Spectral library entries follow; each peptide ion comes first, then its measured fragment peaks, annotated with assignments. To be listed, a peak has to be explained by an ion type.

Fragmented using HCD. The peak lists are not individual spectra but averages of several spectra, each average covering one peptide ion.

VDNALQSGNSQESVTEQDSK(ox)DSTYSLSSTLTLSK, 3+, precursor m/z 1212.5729
299.170 <205> int(NAL)
301.113 <797> int(DNA)
311.134 <48> b(3)-H2O
329.144 <722> b(3)
329.179 <79> int(LQS)
347.228 <231> y(3)
372.186 <219> a(4)
382.168 <58> b(4)-H2O
386.199 <52> int(LQSG)
400.181 <999> b(4)
414.198 <365> int(DNAL)
448.275 <504> y(4)
474.186 <72> int(TEQD)
485.269 <101> a(5)
496.238 <188> b(5)-NH3
513.266 <311> b(5)
561.359 <251> y(5)
641.326 <66> b(6)
662.406 <275> y(6)
749.430 <364> y(7)
836.471 <372> y(8)
949.562 <72> y(9)
1036.592 <383> y(10)
1104.037 <221> y(20)++
1197.082 <76> y(22)++
1197.602 <87> y(22)++ iso1
1454.686 <87> y(27)++
1455.175 <276> y(27)++ iso1
1489.687 <98> y(28)-NH3++
1498.192 <176> y(28)++
1553.708 <358> y(29)-NH3++
1733.875 <260> y(16)
2207.048 <90> y(20)
Match probability: 0.99

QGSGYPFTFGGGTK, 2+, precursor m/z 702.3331
168.075 <38> b(2)-H2O
186.086 <30> b(2)
312.128 <32> b(4)-H2O
313.112 <186> b(4)-NH3
362.201 <34> y(4)
419.223 <62> y(5)
456.233 <115> y(9)++
465.204 <29> a(5)
475.194 <105> b(5)-H2O
476.177 <164> b(5)-NH3
493.201 <165> b(5)
566.293 <61> y(6)
667.338 <60> y(7)
693.325 <775> p-H2O++
814.402 <51> y(8)
911.456 <999> y(9)
1131.550 <43> y(11)
Match probability: 0.99